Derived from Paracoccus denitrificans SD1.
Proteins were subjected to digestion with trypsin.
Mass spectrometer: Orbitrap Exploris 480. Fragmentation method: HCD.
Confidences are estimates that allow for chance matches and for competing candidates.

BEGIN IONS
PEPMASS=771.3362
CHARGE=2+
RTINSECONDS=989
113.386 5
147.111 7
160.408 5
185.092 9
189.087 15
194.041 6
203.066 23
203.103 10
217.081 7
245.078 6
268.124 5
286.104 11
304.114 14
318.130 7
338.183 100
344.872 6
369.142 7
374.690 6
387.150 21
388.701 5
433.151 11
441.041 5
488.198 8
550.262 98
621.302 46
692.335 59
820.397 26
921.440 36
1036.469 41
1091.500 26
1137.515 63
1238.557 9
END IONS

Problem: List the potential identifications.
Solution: SDTTTDTQAAPDYR (firm, 99%)

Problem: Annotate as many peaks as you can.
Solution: 338.183 y2 | 550.262 y4 | 621.302 y5 | 692.335 y6 | 820.397 y7 | 921.440 y8 | 1036.469 y9 | 1137.515 y10 | 1238.557 y11 | 203.066 b2 | 304.114 b3 | 286.104 b3-18 | 387.150 b4-18 | 488.198 b5-18 | 185.092 int TT-18 | 189.087 int DT-28 | 203.103 int TT | 217.081 int DT | 318.130 int DTT

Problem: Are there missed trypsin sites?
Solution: Missed sites: 0.

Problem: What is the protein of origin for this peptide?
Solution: Isoleucine--tRNA ligase (ileS, A1B835), residues 13 to 26.